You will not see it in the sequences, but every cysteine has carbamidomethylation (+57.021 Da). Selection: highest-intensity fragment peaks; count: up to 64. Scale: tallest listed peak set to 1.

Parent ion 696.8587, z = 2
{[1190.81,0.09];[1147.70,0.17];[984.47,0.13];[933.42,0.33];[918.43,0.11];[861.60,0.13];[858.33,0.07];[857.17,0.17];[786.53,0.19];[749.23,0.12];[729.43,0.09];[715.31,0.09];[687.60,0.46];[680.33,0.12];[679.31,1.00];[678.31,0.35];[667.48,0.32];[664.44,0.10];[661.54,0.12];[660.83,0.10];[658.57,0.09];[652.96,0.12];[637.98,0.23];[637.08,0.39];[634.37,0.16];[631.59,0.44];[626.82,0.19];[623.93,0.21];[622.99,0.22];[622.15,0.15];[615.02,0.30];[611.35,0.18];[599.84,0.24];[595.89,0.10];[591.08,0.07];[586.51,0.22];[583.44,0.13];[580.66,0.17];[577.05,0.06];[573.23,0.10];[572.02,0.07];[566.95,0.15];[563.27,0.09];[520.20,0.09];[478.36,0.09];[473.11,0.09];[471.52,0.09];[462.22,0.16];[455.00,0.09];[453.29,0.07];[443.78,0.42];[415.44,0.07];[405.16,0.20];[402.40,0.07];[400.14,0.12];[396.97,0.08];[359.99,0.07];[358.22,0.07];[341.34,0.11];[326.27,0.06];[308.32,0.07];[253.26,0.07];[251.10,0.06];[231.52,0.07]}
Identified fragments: 678.31 y6, 402.40 b4, 473.11 b5, 586.51 b6, 715.31 b7, 358.22 b7^2+, 786.53 b8, 933.42 b9, 1190.81 b11, 631.59 b12^2+, 687.60 precursor-H2O^2+
Peptide: TGKDALEAFQEAL - 99%
Bond coverage: 8 of 12; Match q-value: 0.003; From protein: Small ribosomal subunit protein uS7 (rpsG, A0A1F2PDK2); Location: 54-66; Species: Acetobacterium wieringae

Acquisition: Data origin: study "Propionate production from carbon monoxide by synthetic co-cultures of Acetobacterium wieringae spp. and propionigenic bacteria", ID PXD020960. Species in the dataset: Acetobacterium wieringae and Anaerotignum neopropionicum DSM 3847. Sample conditions: strain: Acetobacterium wieringae strain JM + Anaerotignum neopropionicum DSM 3847; material: cell pellet; treatment: carbon monoxide with 20 mM acetate; medium: basal medium with 1 mM formate, 0.1 g/L yeast extract, 20 mM acetate, CO/N2/CO2 (50:30:20) headspace; time: day 15; extract: SDS lysate, in-gel trypsin digest; fraction: gel slice 4. Peptides were generated by digestion with trypsin. For these measurements the instrument was LTQ Orbitrap and fragmentation was done by CID. Fragment m/z values are accurate only to about 0.5.